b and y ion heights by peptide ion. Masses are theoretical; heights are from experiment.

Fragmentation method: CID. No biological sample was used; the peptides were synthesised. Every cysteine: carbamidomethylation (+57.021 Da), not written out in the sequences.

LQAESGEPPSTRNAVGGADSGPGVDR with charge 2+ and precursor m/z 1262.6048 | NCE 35
543.2885  30 <y5+> | 600.3100  40 <y6+> | 687.3420  999 <y7+> | 715.3257  10 <b7+> | 802.3690  20 <y8+> | 808.3928  10 <y17++>
856.9192  20 <y18++> | 905.4456  979 <y19++> | 930.4276  30 <y10+> | 969.9669  10 <y20++> | 987.4490  70 <y11+> | 998.4776  30 <y21++>
1041.9935  130 <y22++> | 1086.5175  30 <y12+> | 1097.5110  20 <b11+> | 1106.5149  30 <y23++> | 1142.0334  40 <y24++> | 1157.5546  50 <y13+>
1253.6121  80 <b12+> | 1271.5974  30 <y14+> | 1367.6550  30 <b13+> | 1438.6921  10 <b14+> | 1537.7605  40 <b15+> | 1594.7820  10 <b16+>
1651.8035  10 <b17+> | 1722.8406  20 <b18+> | 1809.8838  10 <y19+> | 1837.8676  789 <b19+> | 1924.8995  30 <b20+> | 1981.9210  20 <b21+>

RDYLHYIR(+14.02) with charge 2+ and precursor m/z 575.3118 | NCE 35
189.1346  360 <y1+> | 272.1353  360 <b2+> | 301.6741  20 <y4++> | 302.2187  90 <y2+> | 343.1745  739 <b5++> | 358.2161  20 <y5++>
424.7061  969 <b6++> | 435.1987  70 <b3+> | 439.7478  50 <y6++> | 465.2820  140 <y3+> | 481.2481  370 <b7++> | 497.2613  150 <y7++>
548.2827  290 <b4+> | 602.3409  240 <y4+> | 685.3416  500 <b5+> | 715.4250  170 <y5+> | 848.4050  350 <b6+> | 878.4883  749 <y6+>
961.4890  999 <b7+> | 993.5153  270 <y7+>

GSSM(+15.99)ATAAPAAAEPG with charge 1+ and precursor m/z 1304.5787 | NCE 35
612.2988  260 <y7+> | 622.2501  10 <b7+> | 683.3359  100 <y8+> | 693.2872  70 <b8+> | 754.3730  30 <y9+> | 790.3400  20 <b9+>
861.3771  40 <b10+> | 932.4142  120 <b11+> | 1003.4513  180 <b12+> | 1132.4939  999 <b13+> | 1229.5466  20 <b14+> | 1247.5573  10 <y14+>

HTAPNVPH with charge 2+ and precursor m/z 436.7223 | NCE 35
156.0768  230 <y1+> | 239.1139  519 <b2+> | 253.1295  999 <y2+> | 282.1505  20 <y5++> | 310.1510  140 <b3+> | 352.1979  40 <y3+>
359.1876  40 <b7++> | 407.2037  10 <b4+> | 466.2408  20 <y4+> | 521.2466  70 <b5+> | 563.2936  310 <y5+> | 620.3151  889 <b6+>
634.3307  589 <y6+> | 717.3679  120 <b7+> | 735.3784  320 <y7+>

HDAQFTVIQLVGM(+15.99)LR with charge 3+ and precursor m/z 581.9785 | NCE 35
175.1190  66 <y1+> | 218.1228  22 <y3++> | 226.5981  44 <b4++> | 246.6336  66 <y4++> | 253.0931  165 <b2+> | 288.2030  252 <y2+>
296.1678  44 <y5++> | 300.1323  22 <b5++> | 324.1302  55 <b3+> | 350.6561  44 <b6++> | 352.7098  88 <y6++> | 400.1903  121 <b7++>
416.7391  110 <y7++> | 435.2384  220 <y3+> | 452.1888  77 <b4+> | 456.7323  483 <b8++> | 473.2811  99 <y8++> | 492.2599  999 <y4+>
520.7616  395 <b9++> | 573.3392  549 <y10++> | 591.3283  626 <y5+> | 599.2573  66 <b5+> | 626.8379  889 <b11++> | 646.8734  110 <y11++>
655.3486  252 <b12++> | 700.3049  132 <b6+> | 704.4124  307 <y6+> | 710.9027  33 <y12++> | 728.8663  417 <b13++> | 746.4213  110 <y13++>
785.4083  296 <b14++> | 799.3734  373 <b7+> | 803.9347  33 <y14++> | 832.4709  154 <y7+> | 912.4574  99 <b8+> | 945.5550  44 <y8+>
1040.5160  99 <b9+> | 1153.6000  33 <b10+>

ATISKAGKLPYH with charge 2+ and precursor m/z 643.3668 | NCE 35
286.1761  81 <b3+> | 286.6738  135 <b6++> | 319.1401  108 <y2+> | 373.2082  216 <b4+> | 416.1928  378 <y3+> | 457.2664  108 <y8++>
484.3004  81 <b10++> | 500.7823  675 <y9++> | 529.2769  594 <y4+> | 557.3244  459 <y10++> | 565.8320  999 <b11++> | 572.3402  432 <b6+>
607.8482  270 <y11++> | 629.3617  54 <b7+> | 714.3933  513 <y6+> | 757.4567  189 <b8+> | 785.4304  810 <y7+> | 870.5407  621 <b9+>
913.5254  189 <y8+> | 967.5935  54 <b10+> | 1000.5574  270 <y9+> | 1130.6569  540 <b11+>